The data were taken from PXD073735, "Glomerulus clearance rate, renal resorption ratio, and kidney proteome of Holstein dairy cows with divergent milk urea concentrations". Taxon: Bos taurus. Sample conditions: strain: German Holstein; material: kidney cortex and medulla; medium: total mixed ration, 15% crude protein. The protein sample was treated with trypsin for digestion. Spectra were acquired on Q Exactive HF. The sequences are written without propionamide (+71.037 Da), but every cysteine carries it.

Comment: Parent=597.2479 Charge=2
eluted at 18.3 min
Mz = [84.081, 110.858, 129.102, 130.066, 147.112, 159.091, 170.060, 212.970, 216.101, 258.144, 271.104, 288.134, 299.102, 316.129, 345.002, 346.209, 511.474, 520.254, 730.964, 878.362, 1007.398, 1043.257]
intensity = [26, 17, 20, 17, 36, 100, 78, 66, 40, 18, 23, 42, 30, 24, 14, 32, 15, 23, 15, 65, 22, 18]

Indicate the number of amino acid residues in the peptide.
It has 9 residues.

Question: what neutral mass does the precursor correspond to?
Subtract 1.00728 from the m/z and multiply the result by 2: 1192.481 Da.

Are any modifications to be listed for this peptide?
None to report.

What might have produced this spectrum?
WENDECAQK
Estimated probability: 99%

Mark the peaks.
Imm-K-NH3: 84.081
y1-H2O: 129.102
y1: 147.112
Imm-W: 159.091
y2-NH3: 258.144
a2: 288.134
b2: 316.129
y3: 346.209
y4: 520.254
y7: 878.362
y8: 1007.398

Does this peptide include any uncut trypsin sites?
It has none.

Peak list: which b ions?
b2.